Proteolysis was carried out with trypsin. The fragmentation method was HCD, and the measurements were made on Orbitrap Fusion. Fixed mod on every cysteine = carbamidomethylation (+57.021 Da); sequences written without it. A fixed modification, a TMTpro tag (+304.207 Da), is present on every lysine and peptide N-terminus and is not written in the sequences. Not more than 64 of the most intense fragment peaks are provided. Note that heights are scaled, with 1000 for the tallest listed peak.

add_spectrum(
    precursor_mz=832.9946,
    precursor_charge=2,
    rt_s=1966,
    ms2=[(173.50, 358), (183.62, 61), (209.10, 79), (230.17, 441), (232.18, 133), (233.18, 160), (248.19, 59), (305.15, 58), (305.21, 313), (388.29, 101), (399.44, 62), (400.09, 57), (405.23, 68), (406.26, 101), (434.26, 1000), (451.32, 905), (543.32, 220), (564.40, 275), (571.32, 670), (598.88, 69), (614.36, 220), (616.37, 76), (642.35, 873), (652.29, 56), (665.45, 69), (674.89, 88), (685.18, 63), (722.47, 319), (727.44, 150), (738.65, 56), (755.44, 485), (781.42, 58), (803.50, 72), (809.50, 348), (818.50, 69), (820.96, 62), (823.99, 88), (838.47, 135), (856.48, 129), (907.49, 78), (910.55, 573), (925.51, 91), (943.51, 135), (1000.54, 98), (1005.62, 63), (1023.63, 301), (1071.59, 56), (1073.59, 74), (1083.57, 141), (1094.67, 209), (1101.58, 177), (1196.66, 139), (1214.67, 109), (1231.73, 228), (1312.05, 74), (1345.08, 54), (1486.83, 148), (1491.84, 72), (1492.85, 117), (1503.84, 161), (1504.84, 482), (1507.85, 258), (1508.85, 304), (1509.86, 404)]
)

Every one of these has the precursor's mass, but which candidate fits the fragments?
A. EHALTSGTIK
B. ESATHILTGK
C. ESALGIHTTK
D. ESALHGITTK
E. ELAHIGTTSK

Chosen: A (EHALTSGTIK).

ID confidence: high
Peaks accounted for: 451.32 [y1], 564.40 [y2], 665.45 [y3], 722.47 [y4], 809.50 [y5], 910.55 [y6], 1023.63 [y7], 1094.67 [y8], 1231.73 [y9], 616.37 [y9++], 434.26 [b1], 571.32 [b2], 642.35 [b3], 755.44 [b4], 856.48 [b5], 943.51 [b6], 1000.54 [b7], 1101.58 [b8], 1214.67 [b9], 1005.62 [y7-H2O], 838.47 [b5-H2O], 925.51 [b6-H2O], 1083.57 [b8-H2O], 1196.66 [b9-H2O], 406.26 [a1], 543.32 [a2], 614.36 [a3], 727.44 [a4], 1073.59 [a8], 823.99 [p-H2O++], 209.10 [int HA], 305.21 [cleaved tag]